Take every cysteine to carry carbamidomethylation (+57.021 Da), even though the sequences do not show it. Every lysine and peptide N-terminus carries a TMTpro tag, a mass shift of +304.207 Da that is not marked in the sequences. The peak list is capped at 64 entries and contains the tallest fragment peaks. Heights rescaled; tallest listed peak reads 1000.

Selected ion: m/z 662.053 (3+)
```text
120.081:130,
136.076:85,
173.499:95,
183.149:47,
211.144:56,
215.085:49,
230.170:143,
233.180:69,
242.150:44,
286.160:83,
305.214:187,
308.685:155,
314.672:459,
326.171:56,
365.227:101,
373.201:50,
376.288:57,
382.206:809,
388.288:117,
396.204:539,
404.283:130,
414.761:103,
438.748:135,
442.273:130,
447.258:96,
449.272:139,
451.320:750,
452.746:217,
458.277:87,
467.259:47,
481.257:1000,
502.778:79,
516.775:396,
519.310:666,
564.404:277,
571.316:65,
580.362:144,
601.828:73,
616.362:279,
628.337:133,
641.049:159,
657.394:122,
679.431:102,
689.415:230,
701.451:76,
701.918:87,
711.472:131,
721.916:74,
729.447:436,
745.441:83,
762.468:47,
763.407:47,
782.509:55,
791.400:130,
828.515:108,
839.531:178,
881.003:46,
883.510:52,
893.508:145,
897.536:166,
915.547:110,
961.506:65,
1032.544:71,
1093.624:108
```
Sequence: HEGYLGAIGAFLK
How sure: near certain
Could also be: none in contention
PTMs: only the fixed ones
Chemical formula: C81[13C]14H148N18[15N]4O23
Calculated monoisotopic mass: 1983.1439 Da
Intensity explained: 47%
Cleavages seen: 12 of 12
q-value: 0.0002
From protein: 4'-phosphopantetheine phosphatase (Pank4, Q923S8)
Residues: 355-367
Neutral mass: 1983.137 Da
Fragment ions:
451.320  y1
564.404  y2
711.472  y3
782.509  y4
839.531  y5
442.273  b1
571.316  b2
286.160  b2(2+)
628.337  b3
314.672  b3(2+)
791.400  b4
396.204  b4(2+)
452.746  b5(2+)
961.506  b6
481.257  b6(2+)
1032.544  b7
516.775  b7(2+)
601.828  b9(2+)
763.407  a4
242.150  internal LGA
120.081  immonium F
136.076  immonium Y
305.214  tag ion

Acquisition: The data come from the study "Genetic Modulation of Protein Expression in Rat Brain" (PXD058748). Species of origin: Rattus norvegicus. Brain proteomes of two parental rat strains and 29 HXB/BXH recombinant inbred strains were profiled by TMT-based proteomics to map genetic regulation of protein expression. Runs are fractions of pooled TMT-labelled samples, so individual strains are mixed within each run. Proteins were subjected to digestion with trypsin. Instrument = Orbitrap Fusion; fragmentation = HCD.